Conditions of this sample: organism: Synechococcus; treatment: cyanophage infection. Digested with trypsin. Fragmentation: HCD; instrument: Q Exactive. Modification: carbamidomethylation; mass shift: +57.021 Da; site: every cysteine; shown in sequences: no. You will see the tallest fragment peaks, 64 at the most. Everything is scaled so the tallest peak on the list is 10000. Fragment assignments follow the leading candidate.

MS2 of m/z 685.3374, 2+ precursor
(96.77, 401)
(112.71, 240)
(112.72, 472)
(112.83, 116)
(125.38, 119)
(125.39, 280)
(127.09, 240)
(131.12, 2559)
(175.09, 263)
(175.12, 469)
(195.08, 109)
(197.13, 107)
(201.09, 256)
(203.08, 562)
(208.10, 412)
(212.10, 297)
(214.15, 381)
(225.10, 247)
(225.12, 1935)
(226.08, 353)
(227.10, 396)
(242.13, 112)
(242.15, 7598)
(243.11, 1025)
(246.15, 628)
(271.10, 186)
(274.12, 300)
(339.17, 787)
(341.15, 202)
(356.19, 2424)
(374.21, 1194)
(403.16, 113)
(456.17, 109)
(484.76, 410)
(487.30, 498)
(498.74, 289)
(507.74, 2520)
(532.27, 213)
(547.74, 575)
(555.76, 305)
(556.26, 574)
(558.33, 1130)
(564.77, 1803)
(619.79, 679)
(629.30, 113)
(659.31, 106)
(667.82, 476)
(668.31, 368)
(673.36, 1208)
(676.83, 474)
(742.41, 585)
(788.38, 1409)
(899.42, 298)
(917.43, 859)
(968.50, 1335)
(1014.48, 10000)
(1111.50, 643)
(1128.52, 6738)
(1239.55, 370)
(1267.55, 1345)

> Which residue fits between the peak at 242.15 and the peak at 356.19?
Taking the difference yields 114.04, in agreement with asparagine (N), residue mass 114.04.

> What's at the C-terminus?
Arginine, i.e. R.

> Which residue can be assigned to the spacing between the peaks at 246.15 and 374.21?
A difference of 128.06 is observed; it matches glutamine (Q), residue mass 128.06.

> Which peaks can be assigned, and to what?
- 175.12: y1 +R
- 246.15: y2 +A
- 374.21: y3 +Q
- 487.30: y4 +I
- 558.33: y5 +A
- 673.36: y6 +D
- 788.38: y7 +D
- 917.43: y8 +E
- 1014.48: y9 +P
- 507.74: y9^2+
- 1128.52: y10 +N
- 564.77: y10^2+
- 242.15: b2 +LQ
- 356.19: b3 +N
- 899.42: y8-H2O
- 498.74: y9-H2O^2+
- 1111.50: y10-NH3
- 555.76: y10-H2O^2+
- 556.26: y10-NH3^2+
- 1239.55: y11-NH3
- 619.79: y11-H2O^2+
- 225.12: b2-NH3
- 339.17: b3-NH3
- 214.15: a2
- 676.83: precursor-NH3^2+
- 212.10: internal-NP
- 227.10: internal-PE
- 243.11: internal-QN
- 456.17: internal-NPED

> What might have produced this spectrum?
LQNPEDDAIQAR [0.99]

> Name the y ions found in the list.
y1, y2, y3, y4, y5, y6, y7, y8, y9 and y10.

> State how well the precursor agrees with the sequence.
Taking 685.3390 as the calculated m/z, the error equals -2.3 ppm.

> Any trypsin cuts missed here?
No missed cleavages.

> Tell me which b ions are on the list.
b2 and b3.